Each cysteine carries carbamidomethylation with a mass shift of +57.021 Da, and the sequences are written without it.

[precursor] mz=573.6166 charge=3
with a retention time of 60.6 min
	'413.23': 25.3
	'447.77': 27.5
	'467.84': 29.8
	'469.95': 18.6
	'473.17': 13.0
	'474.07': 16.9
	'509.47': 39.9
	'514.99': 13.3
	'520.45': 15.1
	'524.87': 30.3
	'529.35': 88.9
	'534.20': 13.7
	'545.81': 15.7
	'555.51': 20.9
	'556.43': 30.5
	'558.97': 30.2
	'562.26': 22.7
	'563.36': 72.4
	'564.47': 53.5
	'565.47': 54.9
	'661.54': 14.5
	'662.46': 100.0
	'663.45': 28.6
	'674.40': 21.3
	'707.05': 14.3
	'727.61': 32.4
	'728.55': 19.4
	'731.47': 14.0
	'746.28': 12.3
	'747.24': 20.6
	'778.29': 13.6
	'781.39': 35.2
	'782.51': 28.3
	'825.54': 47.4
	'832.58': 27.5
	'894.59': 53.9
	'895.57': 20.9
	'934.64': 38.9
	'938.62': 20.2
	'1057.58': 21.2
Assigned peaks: {"y6": 662.46, "b8(2+)": 529.35, "y5": 563.36, "b7": 894.59, "y7": 825.54, "b6": 781.39, "y6 13C": 663.45, "b7(2+)": 447.77, "y7(2+)": 413.23, "b8": 1057.58, "b7 13C": 895.57, "y8": 938.62, "y8(2+)": 469.95, "b8-18(2+)": 520.45, "y11-18(2+)": 661.54, "y9(2+)": 534.20}
Assignment: YTDCLQLYVN[Deamidated]STLK
ID confidence: 95%
PTMs: deamidation on N10
Mass error: +2.7 ppm
Intensity explained: 50%
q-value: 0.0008
Precursor neutral mass: 1717.828 Da
Residues the ladder does not order: Y1-L5, N10-K14

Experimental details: The biological source of the sample is Mus musculus. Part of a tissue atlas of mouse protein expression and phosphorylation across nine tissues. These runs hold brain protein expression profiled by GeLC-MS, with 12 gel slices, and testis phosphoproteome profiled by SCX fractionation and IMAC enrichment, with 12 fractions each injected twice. Experimental condition: run type: fraction series; material: brain; extract: whole proteome, in-gel tryptic digest; fraction: 11. The peptides result from digestion with trypsin. Which instrument and fragmentation? LTQ Orbitrap and CID. Expect fragment mass errors of up to 0.5 m/z.